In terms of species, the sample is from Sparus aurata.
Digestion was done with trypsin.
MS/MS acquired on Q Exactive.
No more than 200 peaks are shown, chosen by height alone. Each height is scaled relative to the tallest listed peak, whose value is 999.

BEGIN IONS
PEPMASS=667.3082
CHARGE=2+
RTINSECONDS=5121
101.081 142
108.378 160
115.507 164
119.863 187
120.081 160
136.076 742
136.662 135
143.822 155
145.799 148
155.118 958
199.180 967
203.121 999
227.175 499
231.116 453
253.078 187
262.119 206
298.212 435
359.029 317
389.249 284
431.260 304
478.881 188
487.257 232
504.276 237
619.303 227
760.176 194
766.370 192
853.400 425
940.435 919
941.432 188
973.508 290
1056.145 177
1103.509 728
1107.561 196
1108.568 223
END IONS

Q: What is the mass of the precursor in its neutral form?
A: By the relation M = (m/z − 1.00728) × 2, M is 1332.602 Da.

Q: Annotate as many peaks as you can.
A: y3 +LTR = 389.25, y4 +D = 504.28, y5 +D = 619.30, y6 +F = 766.37, y7 +S = 853.40, y8 +S = 940.44, b2 +VM = 231.12, a2 = 203.12, immonium F = 120.08, immonium Y = 136.08, y8 iso1 = 941.43

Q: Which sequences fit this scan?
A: VMYSSFDDLTR (prob. 0.99)